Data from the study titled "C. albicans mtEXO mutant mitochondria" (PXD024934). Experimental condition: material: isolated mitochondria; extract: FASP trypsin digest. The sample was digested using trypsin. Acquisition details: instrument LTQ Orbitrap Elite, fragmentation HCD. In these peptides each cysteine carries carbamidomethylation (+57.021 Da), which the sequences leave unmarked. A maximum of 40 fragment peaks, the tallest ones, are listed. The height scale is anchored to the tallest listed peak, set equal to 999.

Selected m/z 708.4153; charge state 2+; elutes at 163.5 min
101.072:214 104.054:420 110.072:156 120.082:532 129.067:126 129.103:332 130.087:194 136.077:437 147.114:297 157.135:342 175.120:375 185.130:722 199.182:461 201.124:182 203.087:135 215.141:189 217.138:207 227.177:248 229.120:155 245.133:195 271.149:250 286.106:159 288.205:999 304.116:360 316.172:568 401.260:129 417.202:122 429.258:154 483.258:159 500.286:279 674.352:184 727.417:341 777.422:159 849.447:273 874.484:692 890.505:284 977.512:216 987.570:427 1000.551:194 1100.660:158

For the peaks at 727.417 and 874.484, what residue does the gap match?
The separation is 147.067, consistent with phenylalanine (F) at residue mass 147.068.

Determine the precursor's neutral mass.
With 1.00728 as the proton mass, (m/z − 1.00728) × 2 = 1414.816 Da.

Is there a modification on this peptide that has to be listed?
None to report.

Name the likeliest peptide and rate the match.
1) IAMLLFNIPDIR (strong, 90%)

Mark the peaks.
- y2+, 288.205
- b2+, 185.130
- y7+, 874.484
- b3+, 316.172
- imm(F), 120.082
- int. LL-CO, 199.182
- y8+, 987.570
- imm(M), 104.054
- y1+, 175.120
- a2+, 157.135
- y6+, 727.417
- y4+, 500.286
- int. LL, 227.177
- int. ML-CO, 217.138
- int. ML, 245.133
- int. DI-CO, 201.124
- y4-NH3+, 483.258
- y9+, 1100.660
- int. DI, 229.120
- b4+, 429.258
- int. AM, 203.087
- a4+, 401.260

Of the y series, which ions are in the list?
y1, y2, y4, y6, y7, y8 and y9.

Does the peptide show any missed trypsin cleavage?
None.

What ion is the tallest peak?
Assignment for m/z 288.205: y2+, i.e. the last 2 residues (IR), charge 1+.

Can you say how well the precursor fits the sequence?
Theory gives m/z 708.4076; the error is then +10.9 ppm.